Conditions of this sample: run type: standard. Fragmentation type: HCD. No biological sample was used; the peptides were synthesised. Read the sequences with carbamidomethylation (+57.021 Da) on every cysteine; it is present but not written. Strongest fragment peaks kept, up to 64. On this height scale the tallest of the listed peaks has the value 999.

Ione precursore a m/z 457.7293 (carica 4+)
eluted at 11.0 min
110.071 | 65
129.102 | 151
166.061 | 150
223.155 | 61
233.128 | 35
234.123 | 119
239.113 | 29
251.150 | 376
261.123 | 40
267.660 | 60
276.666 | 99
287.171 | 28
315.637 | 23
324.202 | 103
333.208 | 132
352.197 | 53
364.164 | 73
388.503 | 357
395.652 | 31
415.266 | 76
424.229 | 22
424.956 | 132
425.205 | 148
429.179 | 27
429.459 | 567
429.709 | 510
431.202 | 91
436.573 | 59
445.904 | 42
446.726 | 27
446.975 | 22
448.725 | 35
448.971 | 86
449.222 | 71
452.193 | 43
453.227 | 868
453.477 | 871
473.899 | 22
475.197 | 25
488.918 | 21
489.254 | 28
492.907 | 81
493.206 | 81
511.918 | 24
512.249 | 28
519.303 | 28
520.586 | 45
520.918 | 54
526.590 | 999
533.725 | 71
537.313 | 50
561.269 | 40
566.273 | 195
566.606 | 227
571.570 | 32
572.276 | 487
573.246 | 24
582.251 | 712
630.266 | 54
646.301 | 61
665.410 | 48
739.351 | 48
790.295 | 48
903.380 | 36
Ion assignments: [(364.164, "y(3)"), (493.206, "y(4)"), (630.266, "y(5)"), (315.637, "y(5)²⁺"), (790.295, "y(6)"), (395.652, "y(6)²⁺"), (903.380, "y(7)"), (452.193, "y(7)²⁺"), (533.725, "y(8)²⁺"), (582.251, "y(9)²⁺"), (388.503, "y(9)³⁺"), (646.301, "y(10)²⁺"), (431.202, "y(10)³⁺"), (473.899, "y(11)³⁺"), (492.907, "y(12)³⁺"), (526.590, "y(13)³⁺"), (572.276, "y(14)³⁺"), (429.459, "y(14)⁴⁺"), (251.150, "b(2)"), (352.197, "b(3)"), (537.313, "b(5)"), (665.410, "b(6)"), (333.208, "b(6)²⁺"), (445.904, "b(11)³⁺"), (488.918, "b(12)³⁺"), (561.269, "b(14)³⁺"), (129.102, "y(1)-H2O"), (475.197, "y(4)-H2O"), (573.246, "y(9)-H2O²⁺"), (519.303, "b(5)-H2O"), (223.155, "a(2)"), (324.202, "a(3)"), (453.227, "precursor-H2O⁴⁺"), (453.477, "precursor-NH3⁴⁺"), (233.128, "int(PY-CO)"), (239.113, "int(HT)"), (261.123, "int(PY)"), (287.171, "int(TGK)"), (415.266, "int(TGKK)"), (424.229, "int(HTGK)"), (110.071, "immonium H"), (429.709, "y(14)⁴⁺ 13C"), (489.254, "b(12)³⁺ 13C")]
Best hit: IHTGKKPYICHECGK
Certainty: confident, 99%
Modified residues: only the fixed ones
Mass error: -2.1 ppm
Matched intensity: 82%
Bonds covered: 13 of 14
Neutral mass: 1826.888 Da
Order not shown by the fragments: C13-G14